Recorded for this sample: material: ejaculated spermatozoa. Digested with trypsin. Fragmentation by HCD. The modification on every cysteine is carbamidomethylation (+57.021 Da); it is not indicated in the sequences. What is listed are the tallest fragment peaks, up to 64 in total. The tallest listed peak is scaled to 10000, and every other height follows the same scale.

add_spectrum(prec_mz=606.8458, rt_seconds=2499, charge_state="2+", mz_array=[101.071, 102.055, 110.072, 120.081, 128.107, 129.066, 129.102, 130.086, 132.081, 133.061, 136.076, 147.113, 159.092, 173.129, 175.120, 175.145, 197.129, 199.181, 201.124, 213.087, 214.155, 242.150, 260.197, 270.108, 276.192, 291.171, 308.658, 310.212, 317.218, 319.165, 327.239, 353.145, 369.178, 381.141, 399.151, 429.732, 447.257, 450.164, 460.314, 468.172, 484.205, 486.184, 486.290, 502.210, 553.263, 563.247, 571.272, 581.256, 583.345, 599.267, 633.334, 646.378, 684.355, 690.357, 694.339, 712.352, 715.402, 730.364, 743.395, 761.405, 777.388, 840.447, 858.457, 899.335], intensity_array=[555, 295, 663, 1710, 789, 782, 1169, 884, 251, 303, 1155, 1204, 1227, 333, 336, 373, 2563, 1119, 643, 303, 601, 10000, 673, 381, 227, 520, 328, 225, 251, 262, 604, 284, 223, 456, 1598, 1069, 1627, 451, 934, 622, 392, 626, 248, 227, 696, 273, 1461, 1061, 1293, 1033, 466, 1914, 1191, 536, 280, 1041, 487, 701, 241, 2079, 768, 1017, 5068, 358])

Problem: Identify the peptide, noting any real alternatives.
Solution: GALIPN(deam)GESLLK
Est. probability: 0.99

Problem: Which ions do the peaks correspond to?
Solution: a2 (101.071), E immonium (102.055), b2 (129.066), y1-H2O (129.102), y1-NH3 (130.086), y1 (147.113), int SL-CO (173.129), int SL (201.124), int PN(deam) (213.087), a3 (214.155), b3 (242.150), y2 (260.197), int PN(deam)G (270.108), int PN(deam)GE (399.151), y8++ (429.732), y4 (460.314), int PN(deam)GES (486.184), int PN(deam)GESL (599.267), y6 (646.378), y7-H2O (743.395), y7 (761.405), y8-H2O (840.447), y8 (858.457)